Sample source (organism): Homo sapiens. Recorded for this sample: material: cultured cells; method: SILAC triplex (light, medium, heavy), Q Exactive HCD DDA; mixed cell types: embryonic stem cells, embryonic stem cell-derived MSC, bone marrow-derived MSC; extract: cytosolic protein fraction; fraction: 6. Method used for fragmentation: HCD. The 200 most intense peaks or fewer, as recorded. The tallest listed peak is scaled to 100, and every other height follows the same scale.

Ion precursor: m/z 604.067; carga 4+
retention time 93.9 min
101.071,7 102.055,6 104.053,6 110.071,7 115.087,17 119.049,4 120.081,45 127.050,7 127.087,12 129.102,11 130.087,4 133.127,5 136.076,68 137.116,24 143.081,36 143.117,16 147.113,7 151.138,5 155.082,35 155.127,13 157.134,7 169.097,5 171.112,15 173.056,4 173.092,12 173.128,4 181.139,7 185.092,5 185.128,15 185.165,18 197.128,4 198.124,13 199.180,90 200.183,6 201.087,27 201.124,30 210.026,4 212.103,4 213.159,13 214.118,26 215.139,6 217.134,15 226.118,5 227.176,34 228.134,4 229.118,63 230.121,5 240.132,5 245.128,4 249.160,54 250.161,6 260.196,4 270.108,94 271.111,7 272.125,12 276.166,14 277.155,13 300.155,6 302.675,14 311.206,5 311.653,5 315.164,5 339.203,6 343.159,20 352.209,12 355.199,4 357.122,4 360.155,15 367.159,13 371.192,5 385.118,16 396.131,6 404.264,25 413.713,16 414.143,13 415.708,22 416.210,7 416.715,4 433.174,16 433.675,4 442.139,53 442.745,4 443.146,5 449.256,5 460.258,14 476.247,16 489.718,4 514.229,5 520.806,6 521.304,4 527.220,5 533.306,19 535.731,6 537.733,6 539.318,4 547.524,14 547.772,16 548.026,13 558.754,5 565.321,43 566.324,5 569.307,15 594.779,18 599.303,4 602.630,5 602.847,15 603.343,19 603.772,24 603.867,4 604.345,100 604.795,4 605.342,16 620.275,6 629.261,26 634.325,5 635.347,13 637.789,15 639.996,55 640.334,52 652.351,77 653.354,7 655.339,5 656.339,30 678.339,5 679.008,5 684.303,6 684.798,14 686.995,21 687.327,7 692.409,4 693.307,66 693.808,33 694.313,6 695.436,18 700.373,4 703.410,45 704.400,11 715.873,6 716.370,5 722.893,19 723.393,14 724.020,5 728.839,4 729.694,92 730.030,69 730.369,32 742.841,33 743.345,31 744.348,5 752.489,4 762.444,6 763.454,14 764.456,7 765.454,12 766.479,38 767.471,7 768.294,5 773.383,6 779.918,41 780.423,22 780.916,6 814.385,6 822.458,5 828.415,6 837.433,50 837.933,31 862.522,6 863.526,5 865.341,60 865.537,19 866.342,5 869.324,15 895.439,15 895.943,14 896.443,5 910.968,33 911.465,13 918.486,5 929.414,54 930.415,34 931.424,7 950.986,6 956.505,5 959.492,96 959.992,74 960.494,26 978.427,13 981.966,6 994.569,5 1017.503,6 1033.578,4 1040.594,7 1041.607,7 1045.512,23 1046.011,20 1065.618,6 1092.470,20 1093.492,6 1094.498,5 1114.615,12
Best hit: ILPGDPFDNSSRPSQVVAETRK [0.99]
Theoretical neutral mass: 2412.2397 Da
Explained intensity: 38%
Bond coverage: 14 of 21
Taxon: Homo sapiens
Order not fixed by the main ion series: S10-R12, P13-V16, T20-R21
Fragment annotation:
101.071 → Imm-Q
102.055 → Imm-E
120.081 → Imm-F
129.102 → y1-H2O+
130.087 → y1-NH3+
147.113 → y1+
199.180 → a2+
200.183 → a2+ isotope
227.176 → b2+
270.108 → int PGD
271.111 → int PGD isotope
300.155 → int VAE
302.675 → y5++
315.164 → int SQV
352.209 → y6++
360.155 → int DPF
367.159 → int PGDP
404.264 → y3+
514.229 → int PGDPF
533.306 → y4+
547.524 → y20++++
547.772 → y20++++ isotope
548.026 → y20++++ 2nd isotope
629.261 → int PGDPFD
639.996 → y17+++
640.334 → y17+++ isotope
678.339 → y18+++
703.410 → y6+
722.893 → y13++
723.393 → y13++ isotope
729.694 → y20+++
730.030 → y20+++ isotope
730.369 → y20+++ 2nd isotope
779.918 → y14++
780.423 → y14++ isotope
837.433 → y15++
837.933 → y15++ isotope
910.968 → y16++
911.465 → y16++ isotope
950.986 → y17-NH3++
959.492 → y17++
959.992 → y17++ isotope
960.494 → y17++ 2nd isotope
1045.512 → y19++
1046.011 → y19++ isotope
1114.615 → y10+